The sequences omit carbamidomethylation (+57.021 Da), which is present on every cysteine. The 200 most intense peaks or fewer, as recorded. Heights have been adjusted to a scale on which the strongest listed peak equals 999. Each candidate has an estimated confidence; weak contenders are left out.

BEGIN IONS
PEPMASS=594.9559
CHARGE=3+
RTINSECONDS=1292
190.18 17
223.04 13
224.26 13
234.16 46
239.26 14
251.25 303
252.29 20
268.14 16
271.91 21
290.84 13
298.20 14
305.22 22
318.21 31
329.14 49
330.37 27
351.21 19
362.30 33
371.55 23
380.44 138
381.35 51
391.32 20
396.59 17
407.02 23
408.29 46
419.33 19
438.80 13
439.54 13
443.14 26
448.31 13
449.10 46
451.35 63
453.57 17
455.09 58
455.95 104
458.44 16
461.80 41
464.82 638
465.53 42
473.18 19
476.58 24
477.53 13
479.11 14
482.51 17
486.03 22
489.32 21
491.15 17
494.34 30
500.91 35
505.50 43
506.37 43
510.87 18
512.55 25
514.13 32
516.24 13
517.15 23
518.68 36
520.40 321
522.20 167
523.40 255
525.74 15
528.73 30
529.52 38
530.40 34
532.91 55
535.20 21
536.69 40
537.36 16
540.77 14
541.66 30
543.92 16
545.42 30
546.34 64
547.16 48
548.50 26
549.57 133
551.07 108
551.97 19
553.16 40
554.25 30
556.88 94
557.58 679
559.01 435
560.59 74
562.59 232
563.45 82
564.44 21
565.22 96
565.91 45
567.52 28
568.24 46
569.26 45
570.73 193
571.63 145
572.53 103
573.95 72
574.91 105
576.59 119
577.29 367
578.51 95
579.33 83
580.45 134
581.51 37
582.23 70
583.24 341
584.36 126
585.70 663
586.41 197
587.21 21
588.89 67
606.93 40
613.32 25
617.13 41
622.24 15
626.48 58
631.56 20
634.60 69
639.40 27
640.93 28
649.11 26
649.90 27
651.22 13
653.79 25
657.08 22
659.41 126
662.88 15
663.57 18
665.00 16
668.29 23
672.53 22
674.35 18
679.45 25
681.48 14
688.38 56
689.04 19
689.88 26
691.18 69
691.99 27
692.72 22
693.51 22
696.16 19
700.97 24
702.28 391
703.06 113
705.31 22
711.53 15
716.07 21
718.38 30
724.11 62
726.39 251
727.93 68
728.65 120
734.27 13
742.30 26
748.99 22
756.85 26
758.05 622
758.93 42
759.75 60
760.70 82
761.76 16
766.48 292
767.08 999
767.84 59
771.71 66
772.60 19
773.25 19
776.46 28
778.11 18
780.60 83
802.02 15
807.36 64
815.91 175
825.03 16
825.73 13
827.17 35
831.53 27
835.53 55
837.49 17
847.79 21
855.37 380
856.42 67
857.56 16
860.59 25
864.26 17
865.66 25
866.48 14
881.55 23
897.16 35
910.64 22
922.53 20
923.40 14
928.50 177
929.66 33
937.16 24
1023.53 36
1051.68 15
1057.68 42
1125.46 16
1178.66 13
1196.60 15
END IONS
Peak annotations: 408.29 -> y4, 522.20 -> y5, 659.41 -> y6, 760.70 -> y7, 831.53 -> y8, 928.50 -> y9, 464.82 -> y9++, 1057.68 -> y10, 702.28 -> y13++, 767.08 -> y14++, 557.58 -> y15+++, 251.25 -> b2, 380.44 -> b3, 726.39 -> b6, 855.37 -> b7, 1023.53 -> b9, 780.60 -> b14++, 815.91 -> b15++, 455.95 -> y9-H2O++, 758.05 -> y14-H2O++, 381.35 -> b3 isotope, 761.76 -> y7 isotope, 856.42 -> b7 isotope, 929.66 -> y9 isotope
Potential peptides:
* IHEGCEEPATHNALAK[Label:13C(6)]	99%
Formula: C68[13C]6H117N23O26S
Theoretical neutral mass: 1781.8462 Da
Bonds covered: 12 of 15
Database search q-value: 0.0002

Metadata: Species of origin: Mus musculus. Experimental condition: strain: TtT/GF; material: cultured cells; silac mix: vehicle (light) and SB431542 TGFβ receptor I inhibitor (heavy); fraction: fraction 24. The sample was digested using trypsin. The instrument in this experiment was LTQ Orbitrap. Fragment m/z values are accurate only to about 0.5.